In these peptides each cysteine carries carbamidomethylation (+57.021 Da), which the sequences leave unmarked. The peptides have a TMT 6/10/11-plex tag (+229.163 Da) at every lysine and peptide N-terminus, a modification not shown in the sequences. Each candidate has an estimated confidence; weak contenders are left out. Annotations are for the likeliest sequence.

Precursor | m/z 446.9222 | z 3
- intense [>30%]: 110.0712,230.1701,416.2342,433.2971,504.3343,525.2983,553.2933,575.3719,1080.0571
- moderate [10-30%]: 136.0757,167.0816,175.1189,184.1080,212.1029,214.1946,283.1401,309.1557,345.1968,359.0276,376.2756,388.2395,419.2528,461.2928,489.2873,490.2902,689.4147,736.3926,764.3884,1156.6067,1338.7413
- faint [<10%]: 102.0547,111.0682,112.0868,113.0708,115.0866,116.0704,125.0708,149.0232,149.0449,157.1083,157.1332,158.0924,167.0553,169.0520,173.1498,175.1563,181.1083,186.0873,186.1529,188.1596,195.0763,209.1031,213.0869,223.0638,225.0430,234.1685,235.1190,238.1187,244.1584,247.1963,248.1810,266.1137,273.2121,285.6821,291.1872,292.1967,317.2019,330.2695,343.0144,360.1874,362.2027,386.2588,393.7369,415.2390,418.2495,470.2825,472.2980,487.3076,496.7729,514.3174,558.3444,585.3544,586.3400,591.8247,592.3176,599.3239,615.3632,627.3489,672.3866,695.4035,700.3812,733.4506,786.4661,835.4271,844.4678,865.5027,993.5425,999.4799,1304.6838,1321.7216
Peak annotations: y(1) 376.28, y(2) 433.30, y(3) 504.33, y(4) 575.37, y(5) 689.41, y(6) 786.47, y(6) 2+ 393.74, b(1) 345.20, b(2) 416.23, b(3) 553.29, b(5) 764.39, b(6) 835.43, y(3)-NH3 487.31, y(3)-NH3 2+ 244.16, y(4)-NH3 558.34, y(5)-NH3 672.39, a(1) 317.20, a(2) 388.24, a(3) 525.30, a(5) 736.39, internal NA-CO 158.09, internal AH-CO 181.11, internal PN-CO 184.11, internal NA 186.09, internal AH 209.10, internal PN 212.10, internal HP 235.12, internal PNA 283.14, imm H 110.07, intact tag 230.17
Peptide call: DAHPNAAGK
Certainty: very high
Explained intensity: 64%; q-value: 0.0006; Taxon: Homo sapiens; Observed mass: 1337.745 Da; Residues whose order the peaks leave open: none

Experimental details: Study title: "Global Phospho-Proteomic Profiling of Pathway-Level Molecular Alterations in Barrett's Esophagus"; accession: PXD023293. Sample organism: Homo sapiens. Enzyme used for proteolysis: trypsin. The mass spectrometer used for acquisition was Q Exactive HF-X. Processing: isotope clusters collapsed and converted to charge 1; other peaks left as measured.